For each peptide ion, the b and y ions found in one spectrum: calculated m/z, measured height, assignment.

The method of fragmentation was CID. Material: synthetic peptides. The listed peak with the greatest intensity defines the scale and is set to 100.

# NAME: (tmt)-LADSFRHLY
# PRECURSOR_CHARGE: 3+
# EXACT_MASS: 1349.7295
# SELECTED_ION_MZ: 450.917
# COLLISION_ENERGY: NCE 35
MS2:
"182.081","11" <y1>
"295.165","11" <y2>
"343.254","3" <b1>
"368.200","2" <y5++>
"411.716","67" <y6++>
"414.291","3" <b2>
"432.224","2" <y3>
"460.264","9" <b6++>
"469.230","1" <y7++>
"528.793","77" <b7++>
"529.318","100" <b3>
"585.335","44" <b8++>
"588.325","3" <y4>
"616.350","2" <b4>
"919.520","1" <b6>
$$$$

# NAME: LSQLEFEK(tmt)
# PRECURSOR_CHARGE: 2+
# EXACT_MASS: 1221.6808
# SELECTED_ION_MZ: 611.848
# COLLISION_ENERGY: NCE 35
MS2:
"201.123","1" <b2>
"329.182","13" <b3>
"376.276","60" <y1>
"391.218","1" <y4++>
"442.266","18" <b4>
"447.760","5" <y5++>
"505.318","59" <y2>
"511.790","28" <y6++>
"555.306","15" <y7++>
"571.309","37" <b5>
"652.387","100" <y3>
"718.377","25" <b6>
"781.429","51" <y4>
"847.420","24" <b7>
"894.513","21" <y5>
"1022.572","1" <y6>
$$$$

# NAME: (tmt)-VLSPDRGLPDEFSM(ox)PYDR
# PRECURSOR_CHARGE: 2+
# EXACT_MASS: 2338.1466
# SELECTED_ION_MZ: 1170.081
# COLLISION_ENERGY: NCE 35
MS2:
"741.434","33" <b5>
"799.867","8" <y13++>
"931.398","8" <y7>
"1005.965","8" <y17++>
"1025.511","8" <b16++>
"1060.440","50" <y8>
"1067.641","17" <b8>
"1083.025","33" <b17++>
"1279.721","100" <b10>
"1408.763","25" <b11>
"1598.727","17" <y13>
$$$$

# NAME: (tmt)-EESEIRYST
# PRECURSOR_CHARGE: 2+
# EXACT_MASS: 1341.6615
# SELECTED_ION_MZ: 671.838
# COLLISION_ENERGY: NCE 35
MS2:
"359.213","14" <b1>
"487.261","50" <b6++>
"488.255","27" <b2>
"526.262","4" <y4>
"568.793","10" <b7++>
"575.287","14" <b3>
"612.309","34" <b8++>
"639.346","95" <y5>
"704.330","100" <b4>
"768.389","2" <y6>
"817.414","15" <b5>
"855.421","21" <y7>
"984.463","12" <y8>
$$$$

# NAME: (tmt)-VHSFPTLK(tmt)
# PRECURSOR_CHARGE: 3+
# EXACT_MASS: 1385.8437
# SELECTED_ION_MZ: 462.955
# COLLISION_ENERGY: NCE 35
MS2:
"233.652","2" <b2++>
"277.168","6" <b3++>
"329.239","1" <b1>
"344.234","100" <y4++>
"350.703","21" <b4++>
"376.276","14" <y1>
"399.229","3" <b5++>
"417.768","6" <y5++>
"449.753","5" <b6++>
"466.298","3" <b2>
"489.360","17" <y2>
"506.295","3" <b7++>
"553.330","7" <b3>
"590.407","10" <y3>
"687.460","23" <y4>
"700.398","52" <b4>
$$$$

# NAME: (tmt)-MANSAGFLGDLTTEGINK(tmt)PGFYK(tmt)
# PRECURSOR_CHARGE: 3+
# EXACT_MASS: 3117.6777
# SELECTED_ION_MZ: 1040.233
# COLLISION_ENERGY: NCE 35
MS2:
"361.211","5" <b1>
"376.276","8" <y1>
"432.248","6" <b2>
"539.339","8" <y2>
"546.291","9" <b3>
"599.373","6" <y6++>
"633.323","9" <b4>
"656.395","12" <y7++>
"686.407","7" <y3>
"704.360","14" <b5>
"712.937","10" <y8++>
"741.448","35" <y9++>
"743.429","8" <y4>
"761.381","15" <b6>
"805.969","4" <y10++>
"840.482","100" <y5>
"856.493","10" <y11++>
"907.017","12" <y12++>
"908.450","27" <b7>
"963.559","51" <y13++>
"1021.072","2" <y14++>
"1021.534","21" <b8>
"1049.583","7" <y15++>
"1078.555","5" <b9>
"1106.125","11" <y16++>
"1140.109","66" <b18++>
"1179.659","6" <y17++>
"1188.635","3" <b19++>
"1193.582","34" <b10>
"1197.740","8" <y6>
"1208.170","15" <y18++>
"1217.146","3" <b20++>
"1243.688","9" <y19++>
"1287.204","9" <y20++>
"1290.680","7" <b21++>
"1306.666","10" <b11>
"1311.782","15" <y7>
"1344.226","7" <y21++>
"1372.212","7" <b22++>
"1379.744","11" <y22++>
"1407.714","4" <b12>
"1424.867","3" <y8>
"1481.888","41" <y9>
"1508.762","1" <b13>
"1610.931","3" <y10>
"1637.804","7" <b14>
"1694.826","2" <b15>
"1711.978","3" <y11>
"1807.910","3" <b16>
"1813.026","2" <y12>
"1921.953","5" <b17>
"1926.110","2" <y13>
$$$$

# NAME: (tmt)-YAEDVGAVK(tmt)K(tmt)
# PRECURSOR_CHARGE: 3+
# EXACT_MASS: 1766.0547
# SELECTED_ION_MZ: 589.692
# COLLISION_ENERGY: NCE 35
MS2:
"188.642","1" <y1++>
"367.270","6" <y2++>
"376.276","13" <y1>
"393.234","11" <b1>
"416.805","8" <y3++>
"452.323","9" <y4++>
"464.271","7" <b2>
"480.834","17" <y5++>
"530.368","100" <y6++>
"593.313","6" <b3>
"652.403","12" <y8++>
"687.922","20" <y9++>
"696.400","10" <b9++>
"708.340","66" <b4>
"733.534","8" <y2>
"807.409","49" <b5>
"832.602","3" <y3>
"864.430","5" <b6>
"903.639","7" <y4>
"935.467","6" <b7>
"960.661","5" <y5>
"1034.536","3" <b8>
"1059.729","1" <y6>
$$$$

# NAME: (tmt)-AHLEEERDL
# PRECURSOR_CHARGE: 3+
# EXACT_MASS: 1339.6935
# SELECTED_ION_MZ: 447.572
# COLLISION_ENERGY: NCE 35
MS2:
"219.637","17" <b2++>
"247.129","4" <y2>
"276.179","33" <b3++>
"301.207","12" <b1>
"331.161","4" <y5++>
"340.700","62" <b4++>
"395.682","8" <y6++>
"403.230","17" <y3>
"405.221","40" <b5++>
"469.743","6" <b6++>
"520.754","17" <y8++>
"532.273","29" <y4>
"547.793","6" <b7++>
"551.350","19" <b3>
"605.307","8" <b8++>
"661.315","100" <y5>
"680.393","4" <b4>
"790.358","54" <y6>
"903.442","6" <y7>
$$$$

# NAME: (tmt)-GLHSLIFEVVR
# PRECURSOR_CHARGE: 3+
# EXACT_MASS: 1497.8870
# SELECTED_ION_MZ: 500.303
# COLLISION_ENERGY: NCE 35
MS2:
"175.119","4" <y1>
"269.171","25" <b3++>
"274.187","4" <y2>
"287.192","1" <b1>
"312.687","61" <b4++>
"325.187","2" <y5++>
"369.229","89" <b5++>
"373.256","16" <y3>
"381.729","5" <y6++>
"400.276","13" <b2>
"425.771","64" <b6++>
"481.787","23" <y8++>
"537.335","19" <b3>
"550.317","1" <y9++>
"563.827","13" <b8++>
"606.859","4" <y10++>
"613.361","9" <b9++>
"624.367","6" <b4>
"649.367","100" <y5>
"662.895","3" <b10++>
"737.451","6" <b5>
"762.451","60" <y6>
"850.535","2" <b6>
"875.535","11" <y7>
"962.567","8" <y8>
$$$$